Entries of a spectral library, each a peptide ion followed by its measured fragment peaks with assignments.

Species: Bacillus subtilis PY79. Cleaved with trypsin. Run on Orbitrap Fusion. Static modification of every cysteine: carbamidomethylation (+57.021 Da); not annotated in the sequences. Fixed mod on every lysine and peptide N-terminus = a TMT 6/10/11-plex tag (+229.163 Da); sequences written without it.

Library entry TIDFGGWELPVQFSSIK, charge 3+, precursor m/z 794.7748
Masse 101.071, Int. 3 [imm Q]
Masse 102.055, Int. 4 [imm E]
Masse 120.081, Int. 3 [imm F]
Masse 159.092, Int. 35 [imm W]
Masse 169.134, Int. 17 [int PV-CO]
Masse 178.237, Int. 18
Masse 187.087, Int. 4
Masse 197.129, Int. 15 [int PV]
Masse 208.611, Int. 3
Masse 214.119, Int. 5
Masse 214.156, Int. 4
Masse 219.559, Int. 3
Masse 230.171, Int. 19 [tag ion]
Masse 231.113, Int. 4
Masse 244.094, Int. 2
Masse 244.109, Int. 4 [int GW]
Masse 248.182, Int. 4
Masse 259.265, Int. 56
Masse 260.461, Int. 3
Masse 276.136, Int. 4 [int QF]
Masse 286.597, Int. 3
Masse 297.680, Int. 3
Masse 299.105, Int. 5
Masse 325.188, Int. 23 [int PVQ]
Masse 331.219, Int. 6 [b1]
Masse 343.162, Int. 9
Masse 376.277, Int. 49 [y1]
Masse 444.304, Int. 8 [b2]
Masse 489.362, Int. 13 [y2]
Masse 492.628, Int. 3
Masse 544.330, Int. 4
Masse 559.331, Int. 35 [b3]
Masse 576.395, Int. 33 [y3]
Masse 584.336, Int. 6
Masse 595.805, Int. 4
Masse 636.572, Int. 4
Masse 663.427, Int. 43 [y4]
Masse 706.401, Int. 14 [b4]
Masse 712.422, Int. 12
Masse 763.421, Int. 21 [b5]
Masse 775.659, Int. 4
Masse 810.495, Int. 42 [y5]
Masse 820.443, Int. 100 [b6]
Masse 825.508, Int. 17
Masse 847.530, Int. 11
Masse 921.528, Int. 11 [y6-NH3]
Masse 929.455, Int. 5
Masse 938.554, Int. 22 [y6]
Masse 940.574, Int. 4
Masse 965.362, Int. 6
Masse 978.530, Int. 27 [a7]
Masse 980.526, Int. 4
Masse 1006.517, Int. 45 [b7]
Masse 1038.628, Int. 7
Masse 1093.927, Int. 6
Masse 1107.571, Int. 11 [a8]
Masse 1134.681, Int. 31 [y8]
Masse 1135.565, Int. 95 [b8]
Masse 1136.692, Int. 3
Masse 1140.250, Int. 6
Masse 1188.158, Int. 6
Masse 1205.663, Int. 7
Masse 1248.655, Int. 22 [b9]
Masse 1313.486, Int. 6
Assignment confidence: near certain

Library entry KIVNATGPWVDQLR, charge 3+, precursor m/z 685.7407
Masse 110.071, Int. 5
Masse 136.076, Int. 4
Masse 150.114, Int. 3
Masse 175.119, Int. 10 [y1]
Masse 176.160, Int. 3
Masse 178.231, Int. 3
Masse 188.160, Int. 3
Masse 230.171, Int. 23 [tag ion]
Masse 248.181, Int. 44
Masse 256.145, Int. 3 [int PW-CO]
Masse 259.268, Int. 100
Masse 284.140, Int. 3 [int PW]
Masse 315.177, Int. 3
Masse 350.269, Int. 2
Masse 376.277, Int. 4
Masse 416.263, Int. 18 [y3]
Masse 429.298, Int. 4
Masse 452.298, Int. 4
Masse 460.781, Int. 3
Masse 465.794, Int. 4
Masse 466.295, Int. 7
Masse 498.237, Int. 3 [int PWVD]
Masse 508.840, Int. 3
Masse 522.340, Int. 2
Masse 522.838, Int. 4
Masse 531.291, Int. 4 [y4]
Masse 543.861, Int. 2
Masse 550.847, Int. 8
Masse 551.349, Int. 20
Masse 559.436, Int. 11 [a1]
Masse 572.372, Int. 4
Masse 586.886, Int. 7
Masse 587.431, Int. 21 [b1]
Masse 600.884, Int. 7
Masse 630.359, Int. 7 [y5]
Masse 672.519, Int. 21 [a2]
Masse 700.515, Int. 18 [b2]
Masse 756.500, Int. 3
Masse 771.595, Int. 10 [a3]
Masse 799.583, Int. 13 [b3]
Masse 816.440, Int. 6 [y6]
Masse 827.536, Int. 2
Masse 885.631, Int. 7 [a4]
Masse 913.493, Int. 10 [y7]
Masse 913.627, Int. 33 [b4]
Masse 956.668, Int. 10 [a5]
Masse 970.513, Int. 12 [y8]
Masse 984.664, Int. 13 [b5]
Masse 1057.714, Int. 8 [a6]
Masse 1067.699, Int. 3 [b6-H2O]
Masse 1071.563, Int. 7 [y9]
Masse 1085.710, Int. 7 [b6]
Masse 1124.719, Int. 4 [b7-H2O]
Masse 1142.600, Int. 6 [y10]
Masse 1142.737, Int. 23 [b7]
Masse 1256.644, Int. 9 [y11]
Masse 1355.709, Int. 3 [y12]
Masse 1397.873, Int. 8 [a9]
Masse 1425.863, Int. 3 [b9]
Masse 1469.795, Int. 4
Masse 1639.961, Int. 3 [b11]
Masse 1881.076, Int. 5
Masse 1898.090, Int. 26
Masse 2038.205, Int. 7
Assignment confidence: near certain